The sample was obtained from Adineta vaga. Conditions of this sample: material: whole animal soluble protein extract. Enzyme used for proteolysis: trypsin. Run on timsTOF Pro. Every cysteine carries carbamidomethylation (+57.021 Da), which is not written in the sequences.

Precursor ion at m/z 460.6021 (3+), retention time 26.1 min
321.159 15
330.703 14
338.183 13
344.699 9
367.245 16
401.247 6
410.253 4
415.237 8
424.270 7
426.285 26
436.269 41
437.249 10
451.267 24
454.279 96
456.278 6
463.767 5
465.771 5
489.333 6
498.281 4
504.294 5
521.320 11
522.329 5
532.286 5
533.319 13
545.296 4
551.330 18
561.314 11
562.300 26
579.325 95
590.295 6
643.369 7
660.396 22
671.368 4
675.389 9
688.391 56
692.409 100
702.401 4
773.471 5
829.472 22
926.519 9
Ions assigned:
| m/z | ion |
|---|---|
| 692.41 | y5 |
| 454.28 | b4 |
| 579.33 | y4 |
| 688.39 | b6 |
| 436.27 | b4-H2O |
| 426.29 | a4 |
| 562.30 | y4-NH3 |
| 451.27 | y3 |
| 829.47 | y6 |
| 660.40 | a6 |
| 551.33 | b5 |
| 367.25 | b3 |
| 321.16 | y2-NH3 |
| 338.18 | y2 |
| 533.32 | b5-H2O |
| 561.31 | y4-H2O |
| 437.25 | b4-NH3 |
| 344.70 | b6++ |
| 926.52 | y7 |
| 675.39 | y5-NH3 |
| 415.24 | y6++ |
| 401.25 | b7++ |
| 463.77 | y7++ |
| 532.29 | int(PISPH) |
| 498.28 | y8-H2O++ |
| 671.37 | b6-NH3 |
Possible peptides:
- RPISPHIQIYR, 50%
- RPISPHLQIYR, 50%
These differ only by I and L, which have the same mass.